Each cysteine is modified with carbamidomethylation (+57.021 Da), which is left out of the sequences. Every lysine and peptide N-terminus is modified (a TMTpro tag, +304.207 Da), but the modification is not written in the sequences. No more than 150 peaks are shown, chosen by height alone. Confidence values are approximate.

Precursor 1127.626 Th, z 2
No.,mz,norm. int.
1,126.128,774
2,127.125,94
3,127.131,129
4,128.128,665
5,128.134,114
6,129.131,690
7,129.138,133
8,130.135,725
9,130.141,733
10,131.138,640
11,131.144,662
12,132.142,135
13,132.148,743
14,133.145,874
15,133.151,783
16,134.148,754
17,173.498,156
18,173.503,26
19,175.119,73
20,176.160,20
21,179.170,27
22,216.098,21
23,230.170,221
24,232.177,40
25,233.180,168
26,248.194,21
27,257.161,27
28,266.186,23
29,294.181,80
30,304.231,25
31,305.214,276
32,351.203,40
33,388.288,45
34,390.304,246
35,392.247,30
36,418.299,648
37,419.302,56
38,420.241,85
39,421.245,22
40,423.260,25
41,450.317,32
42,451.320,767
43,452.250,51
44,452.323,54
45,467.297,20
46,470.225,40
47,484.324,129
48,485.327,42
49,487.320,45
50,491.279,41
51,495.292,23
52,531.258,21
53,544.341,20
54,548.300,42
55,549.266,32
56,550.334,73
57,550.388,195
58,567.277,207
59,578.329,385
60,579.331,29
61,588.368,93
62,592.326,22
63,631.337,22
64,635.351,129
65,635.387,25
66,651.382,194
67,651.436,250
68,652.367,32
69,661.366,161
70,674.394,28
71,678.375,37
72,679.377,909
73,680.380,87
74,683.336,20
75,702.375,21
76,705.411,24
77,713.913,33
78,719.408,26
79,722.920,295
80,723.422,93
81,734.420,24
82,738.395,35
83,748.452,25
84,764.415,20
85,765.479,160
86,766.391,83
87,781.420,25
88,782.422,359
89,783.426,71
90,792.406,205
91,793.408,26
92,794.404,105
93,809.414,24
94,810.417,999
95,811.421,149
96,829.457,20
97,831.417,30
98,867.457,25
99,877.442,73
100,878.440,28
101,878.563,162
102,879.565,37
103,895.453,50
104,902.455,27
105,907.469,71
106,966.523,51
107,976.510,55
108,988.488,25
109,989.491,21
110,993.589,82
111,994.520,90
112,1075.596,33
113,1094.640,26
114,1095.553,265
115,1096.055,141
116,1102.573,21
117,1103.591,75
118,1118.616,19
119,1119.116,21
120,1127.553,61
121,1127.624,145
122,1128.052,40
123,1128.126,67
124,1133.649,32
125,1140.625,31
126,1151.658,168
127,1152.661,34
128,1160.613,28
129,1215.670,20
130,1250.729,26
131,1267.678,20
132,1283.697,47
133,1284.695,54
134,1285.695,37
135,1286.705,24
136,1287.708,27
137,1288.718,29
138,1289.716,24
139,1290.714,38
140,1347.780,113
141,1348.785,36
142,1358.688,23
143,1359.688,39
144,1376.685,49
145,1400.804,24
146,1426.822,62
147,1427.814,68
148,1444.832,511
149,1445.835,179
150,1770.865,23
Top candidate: LCTMPPVGTDLNTVK
Reliability: confident
Mods: only the fixed ones; Theoretical neutral mass: 2253.2358 Da; Bond coverage: 14 of 14; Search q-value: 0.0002; Source protein: Microtubule-actin cross-linking factor 1 (Macf1, D3ZHV2); Residues: 4178-4192; Observed mass: 2253.237 Da
Fragment matches: reporter (126.128), reporter (127.125), reporter (127.131), reporter (128.128), reporter (128.134), reporter (129.131), reporter (129.138), reporter (130.135), reporter (130.141), reporter (131.138), reporter (131.144), reporter (132.142), reporter (132.148), reporter (133.145), reporter (133.151), reporter (134.148), internal-NT (216.098), internal-PPV (294.181), cleaved tag (305.214), internal-PPVG (351.203), a1 (390.304), b1 (418.299), b1 isotope (419.302), y1 (451.320), internal-PPVGT (452.250), y1 isotope (452.323), internal-PVGTD (470.225), a2 (550.334), y2 (550.388), internal-PPVGTD (567.277), b2 (578.329), b2 isotope (579.331), a3 (651.382), y3 (651.436), b3-H2O (661.366), y10^2 (674.394), b3 (679.377), b3 isotope (680.380), y11-H2O^2 (713.913), y11^2 (722.920), y11^2 isotope (723.422), y4-NH3 (748.452), y4 (765.479), a4 (782.422), a4 isotope (783.426), b4-H2O (792.406), b4-H2O isotope (793.408), b4 (810.417), b4 isotope (811.421), y5 (878.563), y5 isotope (879.565), b5 (907.469), y6 (993.589), a7 (1075.596), y7 (1094.640), b7 (1103.591), precursor-H2O^2 (1118.616), precursor-H2O^2 isotope (1119.116), precursor^2 (1127.624), precursor^2 isotope (1128.126), y8-H2O (1133.649), y8 (1151.658), y8 isotope (1152.661), b8 (1160.613), y9 (1250.729), y10 (1347.780), y10 isotope (1348.785), b10-H2O (1358.688), b10 (1376.685), y11-H2O (1426.822), y11-NH3 (1427.814), y11 (1444.832), y11 isotope (1445.835)

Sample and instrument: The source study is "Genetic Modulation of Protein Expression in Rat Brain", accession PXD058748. Species sampled: Rattus norvegicus. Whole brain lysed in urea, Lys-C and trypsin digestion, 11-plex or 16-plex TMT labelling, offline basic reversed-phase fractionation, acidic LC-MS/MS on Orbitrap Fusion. For digestion, trypsin was used. Precursors were fragmented using HCD; instrument: Orbitrap Fusion.